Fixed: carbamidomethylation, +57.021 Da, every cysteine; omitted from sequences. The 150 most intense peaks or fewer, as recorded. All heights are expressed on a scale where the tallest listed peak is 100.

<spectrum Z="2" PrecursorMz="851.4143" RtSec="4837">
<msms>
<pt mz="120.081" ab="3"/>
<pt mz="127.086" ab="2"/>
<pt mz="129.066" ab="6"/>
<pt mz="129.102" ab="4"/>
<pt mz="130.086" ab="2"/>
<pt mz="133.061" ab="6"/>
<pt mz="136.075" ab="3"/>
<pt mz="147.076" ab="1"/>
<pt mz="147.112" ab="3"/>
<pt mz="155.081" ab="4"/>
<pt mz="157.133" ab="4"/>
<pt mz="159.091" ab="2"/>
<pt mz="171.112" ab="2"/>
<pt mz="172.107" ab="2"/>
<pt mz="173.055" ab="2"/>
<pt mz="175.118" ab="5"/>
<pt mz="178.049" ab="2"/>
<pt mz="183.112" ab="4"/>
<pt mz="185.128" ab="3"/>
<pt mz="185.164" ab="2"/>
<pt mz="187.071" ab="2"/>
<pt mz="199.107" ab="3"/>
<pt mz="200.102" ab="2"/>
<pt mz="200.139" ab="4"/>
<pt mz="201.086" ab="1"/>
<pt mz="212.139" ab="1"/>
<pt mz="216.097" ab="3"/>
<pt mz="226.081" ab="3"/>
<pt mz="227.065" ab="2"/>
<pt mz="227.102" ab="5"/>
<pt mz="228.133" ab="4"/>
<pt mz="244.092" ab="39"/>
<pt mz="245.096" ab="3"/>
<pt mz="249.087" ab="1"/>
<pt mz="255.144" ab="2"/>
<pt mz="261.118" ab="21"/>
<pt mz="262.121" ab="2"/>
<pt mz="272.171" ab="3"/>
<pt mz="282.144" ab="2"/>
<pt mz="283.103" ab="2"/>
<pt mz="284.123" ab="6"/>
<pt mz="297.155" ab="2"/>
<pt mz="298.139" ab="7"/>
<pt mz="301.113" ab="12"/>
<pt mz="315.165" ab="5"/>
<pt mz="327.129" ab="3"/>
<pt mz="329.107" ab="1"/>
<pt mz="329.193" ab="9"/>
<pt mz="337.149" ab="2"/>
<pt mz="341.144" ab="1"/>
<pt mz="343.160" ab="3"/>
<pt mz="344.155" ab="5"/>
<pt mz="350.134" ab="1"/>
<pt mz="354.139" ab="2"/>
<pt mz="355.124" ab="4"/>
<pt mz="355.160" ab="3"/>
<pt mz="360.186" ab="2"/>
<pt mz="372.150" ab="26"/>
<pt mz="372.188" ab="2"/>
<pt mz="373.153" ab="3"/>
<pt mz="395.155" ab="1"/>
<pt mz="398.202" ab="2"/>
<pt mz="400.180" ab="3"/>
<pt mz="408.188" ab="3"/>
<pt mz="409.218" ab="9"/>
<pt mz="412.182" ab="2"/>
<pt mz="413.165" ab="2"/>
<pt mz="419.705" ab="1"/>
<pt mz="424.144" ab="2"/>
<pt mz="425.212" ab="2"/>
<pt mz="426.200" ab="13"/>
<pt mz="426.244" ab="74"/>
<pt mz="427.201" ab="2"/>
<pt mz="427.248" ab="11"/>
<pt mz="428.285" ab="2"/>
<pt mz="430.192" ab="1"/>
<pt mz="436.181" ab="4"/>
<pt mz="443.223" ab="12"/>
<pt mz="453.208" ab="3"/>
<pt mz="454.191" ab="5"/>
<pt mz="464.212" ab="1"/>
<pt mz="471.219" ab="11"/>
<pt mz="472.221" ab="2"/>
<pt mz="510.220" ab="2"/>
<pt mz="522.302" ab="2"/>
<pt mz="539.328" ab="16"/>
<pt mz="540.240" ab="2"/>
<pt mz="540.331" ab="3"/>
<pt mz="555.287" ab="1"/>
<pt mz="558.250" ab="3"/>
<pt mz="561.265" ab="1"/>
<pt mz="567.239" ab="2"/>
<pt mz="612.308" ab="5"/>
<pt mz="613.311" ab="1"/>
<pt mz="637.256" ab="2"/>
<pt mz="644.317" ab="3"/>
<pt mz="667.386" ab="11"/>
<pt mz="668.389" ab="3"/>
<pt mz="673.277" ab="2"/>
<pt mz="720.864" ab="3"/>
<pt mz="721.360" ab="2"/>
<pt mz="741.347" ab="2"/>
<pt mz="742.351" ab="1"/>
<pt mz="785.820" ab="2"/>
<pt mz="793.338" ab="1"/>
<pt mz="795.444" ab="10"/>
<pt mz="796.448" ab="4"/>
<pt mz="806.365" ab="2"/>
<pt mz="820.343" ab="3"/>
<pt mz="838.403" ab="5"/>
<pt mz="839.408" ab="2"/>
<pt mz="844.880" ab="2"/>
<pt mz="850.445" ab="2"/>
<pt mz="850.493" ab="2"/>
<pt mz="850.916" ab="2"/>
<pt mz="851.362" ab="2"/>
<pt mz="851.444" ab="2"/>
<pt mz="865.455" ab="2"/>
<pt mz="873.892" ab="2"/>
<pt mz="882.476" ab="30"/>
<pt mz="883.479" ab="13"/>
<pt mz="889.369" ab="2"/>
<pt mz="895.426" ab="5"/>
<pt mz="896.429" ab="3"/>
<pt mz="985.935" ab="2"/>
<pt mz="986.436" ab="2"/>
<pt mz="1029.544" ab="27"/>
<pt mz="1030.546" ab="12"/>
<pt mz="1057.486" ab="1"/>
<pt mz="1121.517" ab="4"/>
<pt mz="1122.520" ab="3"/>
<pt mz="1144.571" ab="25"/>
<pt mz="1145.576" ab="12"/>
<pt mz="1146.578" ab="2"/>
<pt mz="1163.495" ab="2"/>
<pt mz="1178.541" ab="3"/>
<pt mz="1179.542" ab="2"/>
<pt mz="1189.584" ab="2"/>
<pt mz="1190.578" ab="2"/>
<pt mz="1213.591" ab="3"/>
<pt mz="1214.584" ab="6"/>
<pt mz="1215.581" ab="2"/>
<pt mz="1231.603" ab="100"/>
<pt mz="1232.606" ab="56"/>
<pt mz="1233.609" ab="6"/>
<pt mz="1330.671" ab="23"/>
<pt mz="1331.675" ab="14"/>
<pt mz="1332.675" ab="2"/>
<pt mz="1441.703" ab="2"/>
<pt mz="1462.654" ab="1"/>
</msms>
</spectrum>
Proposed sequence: AGDQVSDFSQQLPGPR (secure, 99%)
Mods: none | Chemical formula: C72H112N22O26 | Theoretical neutral mass: 1700.8118 Da | Intensity explained: 75% | Bonds covered: 14 of 15 | Organism: Sparus aurata | Precursor neutral mass: 1700.814 Da | Stretches of unproven order: A1-G2
Ion assignments:
1231.603,y11
426.244,y4
1232.606,y11+i
244.092,b3
882.476,y8
1029.544,y9
372.150,b4
1144.571,y10
1330.671,y12
539.328,y5
1331.675,y12+i
883.479,y8+i
301.113,int GDQ
1030.546,y9+i
443.223,a5
1145.576,y10+i
471.219,b5
667.386,y6
427.248,y4+i
795.444,y7
409.218,y4-NH3
329.193,y3
1233.609,y11+2i
129.066,b2
1214.584,y11-NH3
454.191,b5-NH3
315.165,int QVS
344.155,a4
175.118,y1
228.133,int QV
796.448,y7+i
355.124,b4-NH3
155.081,int PG
200.139,int QV-CO
343.160,int DQV
373.153,b4+i
216.097,a3
453.208,b5-H2O
245.096,b3+i
540.331,y5+i
226.081,b3-H2O
120.081,imm(F)
668.389,y6+i
820.343,b8
558.250,b6
400.180,int GDQV
272.171,y2
720.864,y13-H2O²⁺
1213.591,y11-H2O
1332.675,y12+2i
1215.581,y11-NH3+i
127.086,int PG-CO
173.055,int GD
673.277,b7
540.240,b6-H2O
472.221,b5+i
255.144,y2-NH3
354.139,b4-H2O
1163.495,b11
1146.578,y10+2i
522.302,y5-NH3
721.360,y13-H2O²⁺+i
889.369,b9-H2O
1441.703,y13-NH3
865.455,y8-NH3
297.155,int QVS-H2O
430.192,int DQVS
350.134,int SDF

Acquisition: Sampled organism(s): Sparus aurata. The sample: material: skin mucus; treatment: hypoxia. Peptides were generated by digestion with trypsin. Acquisition was done on Q Exactive.